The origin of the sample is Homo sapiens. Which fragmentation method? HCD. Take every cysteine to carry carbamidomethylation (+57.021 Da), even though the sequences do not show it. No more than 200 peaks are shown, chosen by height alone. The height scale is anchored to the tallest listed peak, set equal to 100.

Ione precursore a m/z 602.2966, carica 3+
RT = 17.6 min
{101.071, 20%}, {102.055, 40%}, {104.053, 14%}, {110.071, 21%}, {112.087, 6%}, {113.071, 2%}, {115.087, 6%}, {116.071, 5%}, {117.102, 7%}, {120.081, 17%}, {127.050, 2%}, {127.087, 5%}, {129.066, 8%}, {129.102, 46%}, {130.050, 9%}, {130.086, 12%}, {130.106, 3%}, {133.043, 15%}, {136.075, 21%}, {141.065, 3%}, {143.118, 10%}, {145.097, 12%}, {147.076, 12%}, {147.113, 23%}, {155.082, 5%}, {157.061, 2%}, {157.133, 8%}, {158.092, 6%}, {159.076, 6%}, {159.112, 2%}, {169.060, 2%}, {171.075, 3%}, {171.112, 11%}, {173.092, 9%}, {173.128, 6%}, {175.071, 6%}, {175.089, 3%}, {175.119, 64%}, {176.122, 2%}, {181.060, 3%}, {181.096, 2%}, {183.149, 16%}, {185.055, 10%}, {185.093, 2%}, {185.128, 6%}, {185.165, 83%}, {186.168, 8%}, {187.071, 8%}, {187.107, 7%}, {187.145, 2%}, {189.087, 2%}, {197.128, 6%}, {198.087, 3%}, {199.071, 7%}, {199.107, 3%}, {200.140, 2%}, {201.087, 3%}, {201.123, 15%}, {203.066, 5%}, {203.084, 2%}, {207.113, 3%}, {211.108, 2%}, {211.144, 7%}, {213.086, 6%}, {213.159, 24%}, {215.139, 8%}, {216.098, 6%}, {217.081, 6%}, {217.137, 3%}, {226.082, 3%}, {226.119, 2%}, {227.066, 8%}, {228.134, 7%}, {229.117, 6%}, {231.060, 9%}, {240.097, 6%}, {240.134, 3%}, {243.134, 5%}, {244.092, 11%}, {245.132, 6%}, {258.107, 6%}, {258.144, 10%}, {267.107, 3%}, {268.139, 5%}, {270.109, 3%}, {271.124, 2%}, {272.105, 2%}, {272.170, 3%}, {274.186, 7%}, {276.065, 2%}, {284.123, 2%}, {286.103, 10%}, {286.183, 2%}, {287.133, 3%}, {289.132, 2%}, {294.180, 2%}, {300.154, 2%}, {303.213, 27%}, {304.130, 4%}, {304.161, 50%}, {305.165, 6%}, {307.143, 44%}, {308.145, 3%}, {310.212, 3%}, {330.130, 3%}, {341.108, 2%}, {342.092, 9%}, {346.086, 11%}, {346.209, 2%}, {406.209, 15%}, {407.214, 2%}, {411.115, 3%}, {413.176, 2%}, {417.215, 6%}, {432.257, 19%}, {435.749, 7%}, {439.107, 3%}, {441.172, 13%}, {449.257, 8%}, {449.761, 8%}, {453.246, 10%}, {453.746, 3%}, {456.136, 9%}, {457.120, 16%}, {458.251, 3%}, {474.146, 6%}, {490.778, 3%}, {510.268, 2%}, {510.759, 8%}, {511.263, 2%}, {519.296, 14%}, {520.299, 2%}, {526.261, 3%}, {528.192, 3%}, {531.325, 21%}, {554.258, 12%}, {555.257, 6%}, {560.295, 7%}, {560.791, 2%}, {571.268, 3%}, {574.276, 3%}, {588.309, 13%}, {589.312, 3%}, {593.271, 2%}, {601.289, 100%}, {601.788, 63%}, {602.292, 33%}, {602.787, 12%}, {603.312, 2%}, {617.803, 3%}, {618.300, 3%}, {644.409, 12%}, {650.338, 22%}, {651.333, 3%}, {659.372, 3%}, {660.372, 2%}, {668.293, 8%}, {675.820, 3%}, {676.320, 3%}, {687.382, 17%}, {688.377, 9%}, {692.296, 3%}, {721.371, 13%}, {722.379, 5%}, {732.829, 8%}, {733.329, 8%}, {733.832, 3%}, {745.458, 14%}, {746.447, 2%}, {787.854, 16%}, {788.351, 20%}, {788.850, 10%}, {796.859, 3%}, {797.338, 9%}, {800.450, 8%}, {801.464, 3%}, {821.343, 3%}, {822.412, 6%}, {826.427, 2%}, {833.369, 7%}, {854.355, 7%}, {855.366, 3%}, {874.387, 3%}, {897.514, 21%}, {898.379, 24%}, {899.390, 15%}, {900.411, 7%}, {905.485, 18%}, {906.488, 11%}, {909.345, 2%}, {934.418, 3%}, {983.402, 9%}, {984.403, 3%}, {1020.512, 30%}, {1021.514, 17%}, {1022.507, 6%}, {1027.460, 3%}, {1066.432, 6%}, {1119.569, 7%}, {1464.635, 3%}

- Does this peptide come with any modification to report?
  No.

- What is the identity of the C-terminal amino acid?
  Arginine [R].

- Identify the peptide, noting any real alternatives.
  IVQDDDVDCTLVEKR
Conf.: 99%

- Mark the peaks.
  175.119 -> y1 +R | 303.213 -> y2 +K | 432.257 -> y3 +E | 531.325 -> y4 +V | 644.409 -> y5 +L | 745.458 -> y6 +T | 905.485 -> y7 +C | 453.246 -> y7 2+ | 1020.512 -> y8 +D | 510.759 -> y8 2+ | 1119.569 -> y9 +V | 560.295 -> y9 2+ | 617.803 -> y10 2+ +D | 732.829 -> y12 2+ +DD | 796.859 -> y13 2+ +Q | 213.159 -> b2 +IV | 571.268 -> b5 +QDD | 158.092 -> y1-NH3 | 286.183 -> y2-NH3 | 787.854 -> y13-H2O 2+ | 788.351 -> y13-NH3 2+ | 668.293 -> b6-H2O | 185.165 -> a2 | 602.292 -> p 3+ | 330.130 -> internal-DDV | 346.086 -> internal-DDD | 474.146 -> internal-QDDD | 101.071 -> imm(Q) | 102.055 -> imm(E) | 112.087 -> imm(R-NH3) | 133.043 -> imm(C(cam)) | 176.122 -> y1 iso1 | 186.168 -> a2 iso1 | 453.746 -> y7 2+ iso1 | 511.263 -> y8 2+ iso1 | 618.300 -> y10 2+ iso1 | 733.329 -> y12 2+ iso1 | 733.832 -> y12 2+ iso2 | 788.850 -> y13-NH3 2+ iso1 | 906.488 -> y7 iso1 | 1021.514 -> y8 iso1

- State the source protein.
  Protein kinase C gamma type (PRKCG, P05129), residues 387 to 401.